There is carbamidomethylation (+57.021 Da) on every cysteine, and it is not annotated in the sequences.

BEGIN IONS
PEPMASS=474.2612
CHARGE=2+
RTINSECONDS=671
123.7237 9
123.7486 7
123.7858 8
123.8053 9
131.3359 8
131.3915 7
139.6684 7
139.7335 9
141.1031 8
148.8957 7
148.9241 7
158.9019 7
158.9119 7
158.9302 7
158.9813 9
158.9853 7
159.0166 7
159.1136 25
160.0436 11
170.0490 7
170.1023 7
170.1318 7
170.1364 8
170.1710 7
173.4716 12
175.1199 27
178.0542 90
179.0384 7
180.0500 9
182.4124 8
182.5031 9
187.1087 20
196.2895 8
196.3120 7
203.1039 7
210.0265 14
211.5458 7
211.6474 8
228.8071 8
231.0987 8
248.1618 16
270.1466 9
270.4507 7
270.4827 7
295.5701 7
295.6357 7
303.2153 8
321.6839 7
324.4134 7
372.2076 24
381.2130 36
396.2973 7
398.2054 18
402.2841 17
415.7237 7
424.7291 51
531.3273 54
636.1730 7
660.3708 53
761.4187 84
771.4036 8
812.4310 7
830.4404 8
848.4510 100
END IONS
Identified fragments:
175.12	y1 +R
303.22	y2 +K
402.28	y3 +V
531.33	y4 +E
660.37	y5 +E
761.42	y6 +T
381.21	y6^2
848.45	y7 +S
424.73	y7^2
187.11	b2 +VS
321.68	y5-H2O^2
372.21	y6-H2O^2
830.44	y7-H2O
415.72	y7-H2O^2
270.15	b3-H2O
159.11	a2
203.10	internal TE-CO
231.10	internal TE
Best candidate: VSTEEVKR
Certainty: 99%
Mods: none; Formula: C39H70N12O15; Matched intensity: 54%; Cleavages seen: 7 of 7; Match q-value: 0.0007; Neutral mass: 946.508 Da; Stretches of unproven order: none

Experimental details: Source species: Candidatus Kuenenia stuttgartensis. The sample: run type: fraction series; strain: CSTR1; material: cell extract; extract: size exclusion fraction F4 (0.5 mL); fraction: F4. The peptides result from digestion with trypsin. Which instrument and fragmentation? Orbitrap Fusion and HCD.